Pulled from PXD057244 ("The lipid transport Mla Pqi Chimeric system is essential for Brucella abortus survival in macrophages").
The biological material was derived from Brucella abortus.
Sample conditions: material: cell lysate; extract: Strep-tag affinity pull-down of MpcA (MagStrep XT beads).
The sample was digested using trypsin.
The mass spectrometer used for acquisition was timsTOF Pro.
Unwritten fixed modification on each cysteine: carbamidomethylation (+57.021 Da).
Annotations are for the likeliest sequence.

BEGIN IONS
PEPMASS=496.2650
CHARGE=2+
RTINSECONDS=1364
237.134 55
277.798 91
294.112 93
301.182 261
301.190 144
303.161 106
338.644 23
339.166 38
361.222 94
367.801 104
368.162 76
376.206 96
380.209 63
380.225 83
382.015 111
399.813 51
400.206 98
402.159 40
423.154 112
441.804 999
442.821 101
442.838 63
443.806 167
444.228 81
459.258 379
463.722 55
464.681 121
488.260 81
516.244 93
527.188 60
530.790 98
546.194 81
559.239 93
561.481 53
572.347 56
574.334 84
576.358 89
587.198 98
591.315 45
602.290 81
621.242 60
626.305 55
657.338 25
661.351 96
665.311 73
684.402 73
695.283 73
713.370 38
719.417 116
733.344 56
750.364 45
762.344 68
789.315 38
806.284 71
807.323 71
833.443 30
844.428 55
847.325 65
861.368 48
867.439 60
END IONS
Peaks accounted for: 301.190: y3+, 459.258: y5+, 572.347: y6+, 719.417: y7+
Rank 1: ASNFLSAPGK
Chance of being right: 0.99
Alternative assignments: none close
PTMs: none
Mass error: +2.0 ppm
Matched intensity: 12%
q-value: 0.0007
Organism: Brucella abortus
Neutral mass: 990.515 Da
Order taken from the database: A1-N3, S6-A7, P8-K10